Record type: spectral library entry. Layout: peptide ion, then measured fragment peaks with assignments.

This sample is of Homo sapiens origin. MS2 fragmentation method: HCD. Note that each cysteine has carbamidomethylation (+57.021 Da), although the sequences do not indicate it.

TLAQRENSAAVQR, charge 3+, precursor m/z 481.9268
BEGIN PEAKS
101.07;10 <imm Q>
102.06;4 <imm E>
110.07;1
110.10;2
115.09;3
116.07;3
127.09;3
129.10;10
130.05;1
130.09;1
131.08;24
136.08;2
142.12;2
143.12;3
147.08;2
147.11;2
155.08;5
157.10;22
159.08;18
173.09;4
175.12;7 <y1>
183.08;3
185.09;6
186.12;3
187.14;47 <a2>
199.18;3
201.09;3
208.07;1
211.53;2
213.12;8
215.14;7 <b2>
226.12;3
227.10;3
234.15;6
242.15;2 <int. AAV>
244.13;9
283.18;2
286.15;3 <y2-NH3>
288.12;4
303.18;3 <y2>
330.13;1
344.19;2
345.18;3
362.20;4
369.19;13
379.72;1
402.25;2 <y3>
425.20;1
428.69;3
471.20;2
473.25;2
473.28;7 <y4>
475.29;7
487.77;2
492.72;3
496.28;2
511.28;3
515.78;4 <y9++>
537.80;2
540.91;2
543.29;2
544.32;3 <y5>
546.59;7
551.80;5
560.31;3
563.33;2
565.31;2
570.80;2 <y10-H2O++>
571.29;3
579.80;8 <y10++>
580.93;1
586.32;2
597.80;2
599.29;1
601.83;10
604.33;8
606.32;3 <y11-H2O++>
606.81;5 <y11-NH3++>
615.32;100 <y11++>
620.35;2
631.35;3 <y6>
640.32;2
671.86;10 <y12++>
675.37;17
678.29;1
681.37;2 <b6-H2O>
686.32;2
737.37;10
745.39;2 <y7>
786.40;5
804.41;18
808.43;3
828.40;3
874.44;3 <y8>
927.46;2
1013.51;2 <y9-NH3>
1055.52;2
END PEAKS
Assignment confidence: 0.99

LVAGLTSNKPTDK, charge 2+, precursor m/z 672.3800
BEGIN PEAKS
93.05;3
101.07;5
102.06;4
110.07;40
115.09;5
116.07;3
120.08;4
127.09;5
129.10;49 <y1-H2O>
130.09;11 <y1-NH3>
133.04;3
136.08;16
141.07;3
141.10;4
143.08;5
143.12;12 <int. VA-CO>
147.11;25 <y1>
155.08;6
158.09;3
169.10;4
171.08;10
171.11;9 <int. VA>
173.06;3
173.09;3
173.13;3
175.12;13
181.10;3
183.11;12
185.17;100 <a2>
198.09;3
201.12;41
204.13;4
211.11;4
213.16;61 <b2>
215.14;4 <int. LT>
226.12;11
228.10;3
228.13;5 <int. VAG>
229.12;36
231.10;3
237.13;4
240.14;3
242.15;14 <int. AGL>
243.15;5 <int. NK>
254.15;4
258.14;4
262.14;5 <y2>
269.21;3
272.16;3
282.18;3
284.20;6 <b3>
287.13;4
305.18;3
310.18;13
313.15;4
313.22;4 <a4>
314.13;4 <int. PTD>
325.19;6
328.19;5
341.22;9 <b4>
343.20;4 <int. AGLT>
409.28;3
436.73;3 <y8-H2O++>
442.23;4 <y4-H2O>
445.73;4 <y8++>
460.24;44 <y4>
463.25;3
522.28;3
530.78;13 <y10++>
544.29;3
557.29;4 <y11-H2O++>
566.30;31 <y11++>
588.34;6 <y5>
615.83;10 <y12++>
627.26;4
643.33;3
647.31;3
647.77;5
656.78;10
661.35;46
668.32;5
702.37;5 <y6>
720.87;3
732.38;11
745.86;3
772.39;3 <y7-NH3>
789.42;21
841.41;3
846.44;19
855.43;3
872.45;4 <y8-H2O>
890.46;35 <y8>
930.45;5
947.48;17
1003.54;4 <y9>
1018.52;20
1060.57;26 <y10>
1114.58;4 <y11-NH3>
1117.59;5
1131.60;42 <y11>
END PEAKS
Assignment confidence: 0.99